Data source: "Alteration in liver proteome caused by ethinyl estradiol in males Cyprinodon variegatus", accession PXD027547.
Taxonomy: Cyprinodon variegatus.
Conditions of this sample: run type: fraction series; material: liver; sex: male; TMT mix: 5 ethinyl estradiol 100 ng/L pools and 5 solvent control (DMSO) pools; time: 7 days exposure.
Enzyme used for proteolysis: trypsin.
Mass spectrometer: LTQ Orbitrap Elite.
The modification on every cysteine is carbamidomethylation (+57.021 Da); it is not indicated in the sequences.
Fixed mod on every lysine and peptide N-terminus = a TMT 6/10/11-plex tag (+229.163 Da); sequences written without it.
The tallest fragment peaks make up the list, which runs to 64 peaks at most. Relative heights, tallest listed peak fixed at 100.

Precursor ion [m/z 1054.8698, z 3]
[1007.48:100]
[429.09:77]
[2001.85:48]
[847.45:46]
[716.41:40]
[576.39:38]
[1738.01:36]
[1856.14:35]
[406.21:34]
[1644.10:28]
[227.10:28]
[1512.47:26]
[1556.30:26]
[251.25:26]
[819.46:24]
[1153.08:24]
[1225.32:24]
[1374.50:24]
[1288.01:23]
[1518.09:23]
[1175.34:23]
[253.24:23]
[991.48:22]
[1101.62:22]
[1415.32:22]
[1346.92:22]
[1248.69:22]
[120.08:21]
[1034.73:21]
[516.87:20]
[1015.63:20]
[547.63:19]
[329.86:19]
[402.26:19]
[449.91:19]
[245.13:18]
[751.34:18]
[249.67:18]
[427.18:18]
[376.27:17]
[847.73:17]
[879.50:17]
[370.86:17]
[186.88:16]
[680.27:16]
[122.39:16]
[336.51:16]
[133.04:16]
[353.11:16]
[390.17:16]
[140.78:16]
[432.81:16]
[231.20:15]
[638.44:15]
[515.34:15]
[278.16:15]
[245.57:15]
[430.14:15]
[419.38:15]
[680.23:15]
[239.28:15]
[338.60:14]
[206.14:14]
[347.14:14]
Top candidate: ATISNMCPEYGATAAFFPVDDVSLK (fairly confident)
PTMs: only the fixed ones
Molecular formula: C136[13C]8H222N30[15N]2O43S2
Theoretical neutral mass: 3161.5819 Da
Precursor error: +1.8 ppm
Backbone bonds with an ion: 9 of 24
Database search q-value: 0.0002
Species: Cyprinodon variegatus
Fragment matches: b7 = 1007.48; b6 = 847.45; b5 = 716.41; y3 = 576.39; a6 = 819.46; y8 = 1101.62; y9 = 1248.69; imm F = 120.08; b2 = 402.26; PVDD internal = 427.18; y1 = 376.27; imm C(cam) = 133.04; PEY internal = 390.17; b3 = 515.34